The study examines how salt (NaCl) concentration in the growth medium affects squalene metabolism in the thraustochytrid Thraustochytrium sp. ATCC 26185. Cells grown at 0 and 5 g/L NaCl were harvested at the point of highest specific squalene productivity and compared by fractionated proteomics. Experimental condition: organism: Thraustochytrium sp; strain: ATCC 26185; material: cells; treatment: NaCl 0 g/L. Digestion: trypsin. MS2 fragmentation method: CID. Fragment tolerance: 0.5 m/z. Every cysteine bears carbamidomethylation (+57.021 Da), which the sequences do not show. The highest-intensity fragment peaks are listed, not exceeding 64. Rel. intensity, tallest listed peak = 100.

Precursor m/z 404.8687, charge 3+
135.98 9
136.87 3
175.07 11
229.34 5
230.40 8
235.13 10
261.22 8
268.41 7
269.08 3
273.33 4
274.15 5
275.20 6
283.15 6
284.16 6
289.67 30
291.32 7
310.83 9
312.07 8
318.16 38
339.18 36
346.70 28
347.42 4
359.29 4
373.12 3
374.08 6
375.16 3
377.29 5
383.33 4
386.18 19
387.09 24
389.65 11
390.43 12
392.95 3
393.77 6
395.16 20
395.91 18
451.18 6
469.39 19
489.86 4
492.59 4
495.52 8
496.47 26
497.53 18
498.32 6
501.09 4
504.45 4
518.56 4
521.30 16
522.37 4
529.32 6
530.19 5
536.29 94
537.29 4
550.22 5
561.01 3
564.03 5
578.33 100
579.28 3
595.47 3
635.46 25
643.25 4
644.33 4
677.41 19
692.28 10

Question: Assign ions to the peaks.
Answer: 235.13 b2, 274.15 b3-18, 275.20 y2, 289.67 y5^2+, 318.16 b6^2+, 339.18 y6^2+, 346.70 b7^2+, 395.91 y7-18^2+, 489.86 y9^2+, 521.30 y4, 522.37 y4 isotope, 536.29 b5, 537.29 b5 isotope, 578.33 y5, 579.28 y5 isotope, 635.46 b6, 677.41 y6, 692.28 b7

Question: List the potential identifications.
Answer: HPGIMVGMDQK (99%)